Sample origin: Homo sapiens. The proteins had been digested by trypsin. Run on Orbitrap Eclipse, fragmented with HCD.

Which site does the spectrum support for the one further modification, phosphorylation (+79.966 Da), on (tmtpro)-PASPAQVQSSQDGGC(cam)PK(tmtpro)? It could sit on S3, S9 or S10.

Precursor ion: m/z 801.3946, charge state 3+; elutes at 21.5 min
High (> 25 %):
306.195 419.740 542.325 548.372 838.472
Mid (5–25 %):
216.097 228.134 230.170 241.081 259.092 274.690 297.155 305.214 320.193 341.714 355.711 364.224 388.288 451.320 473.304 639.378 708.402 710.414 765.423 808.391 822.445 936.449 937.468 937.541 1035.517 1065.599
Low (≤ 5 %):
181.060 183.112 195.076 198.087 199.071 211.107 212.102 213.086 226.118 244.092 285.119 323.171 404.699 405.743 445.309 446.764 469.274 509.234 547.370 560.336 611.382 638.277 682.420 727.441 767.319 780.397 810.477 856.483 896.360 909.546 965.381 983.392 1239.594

The modification resides on S3; written in full, (tmtpro)-PAS(ph)PAQVQSSQDGGC(cam)PK(tmtpro). ion(s): b5 at 808.391, b6 at 936.449 and b7 at 1035.517 | fits: S3 | does not fit: S9. The fragment evidence, b5 at 808.391, b6 at 936.449 and b7 at 1035.517, agrees with S3 but not with S10.

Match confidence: 0.99
Matched peaks: 548.372 -> y2, 542.325 -> b3-H3PO4, 838.472 -> b6-H3PO4, 710.414 -> b5-H3PO4, 451.320 -> y1, 936.449 -> b6, 822.445 -> y5, 808.391 -> b5, 937.541 -> b7-H3PO4, 473.304 -> b2, 305.214 -> tag ion, 937.468 -> y6, 274.690 -> y2^2+, 1065.599 -> b8-H3PO4, 708.402 -> y3, 639.378 -> b4-H3PO4, 228.134 -> int QV, 1035.517 -> b7, 765.423 -> y4, 216.097 -> int QS, 297.155 -> int PAQ, 198.087 -> int QS-H2O, 445.309 -> a2, 780.397 -> a5, 244.092 -> int QD, 1239.594 -> y9